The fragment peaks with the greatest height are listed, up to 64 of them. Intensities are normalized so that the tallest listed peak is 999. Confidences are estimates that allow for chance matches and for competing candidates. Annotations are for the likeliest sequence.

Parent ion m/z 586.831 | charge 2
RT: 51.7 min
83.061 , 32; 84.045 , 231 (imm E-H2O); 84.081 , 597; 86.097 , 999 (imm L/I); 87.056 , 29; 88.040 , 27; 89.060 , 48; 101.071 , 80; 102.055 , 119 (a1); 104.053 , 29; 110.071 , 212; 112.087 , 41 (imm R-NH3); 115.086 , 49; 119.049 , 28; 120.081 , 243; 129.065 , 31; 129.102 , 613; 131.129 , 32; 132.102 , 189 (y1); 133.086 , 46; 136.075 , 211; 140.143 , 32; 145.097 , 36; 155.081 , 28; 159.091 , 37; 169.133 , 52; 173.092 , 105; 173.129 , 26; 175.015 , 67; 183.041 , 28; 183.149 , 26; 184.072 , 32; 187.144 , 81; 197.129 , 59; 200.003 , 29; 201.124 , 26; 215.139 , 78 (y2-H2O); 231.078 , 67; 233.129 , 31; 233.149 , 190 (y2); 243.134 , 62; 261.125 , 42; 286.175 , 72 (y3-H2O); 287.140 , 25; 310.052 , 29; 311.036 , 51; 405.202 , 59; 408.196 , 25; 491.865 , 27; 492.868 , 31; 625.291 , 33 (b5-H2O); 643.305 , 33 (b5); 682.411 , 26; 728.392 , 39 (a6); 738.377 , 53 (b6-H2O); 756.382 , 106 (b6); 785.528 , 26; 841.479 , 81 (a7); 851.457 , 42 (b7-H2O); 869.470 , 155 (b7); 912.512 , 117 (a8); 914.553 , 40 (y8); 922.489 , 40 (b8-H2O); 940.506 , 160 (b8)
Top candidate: EEVRELLATL - high, 99%
Modifications: none | Chemical formula: C51H89N13O18 | Theoretical neutral mass: 1171.6449 Da | Cleavages seen: 6 of 9 | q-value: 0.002 | Measured neutral mass: 1171.647 Da

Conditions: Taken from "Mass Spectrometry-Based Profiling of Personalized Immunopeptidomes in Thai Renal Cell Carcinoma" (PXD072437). In terms of species, the sample is from Homo sapiens. Sample conditions: material: kidney tumour tissue; clinical group: renal cell carcinoma; extract: HLA class I immunopeptides (W6/32 immunoprecipitation); fraction: 8. Enzyme field: none; sample not digested. The instrument was Q Exactive HF.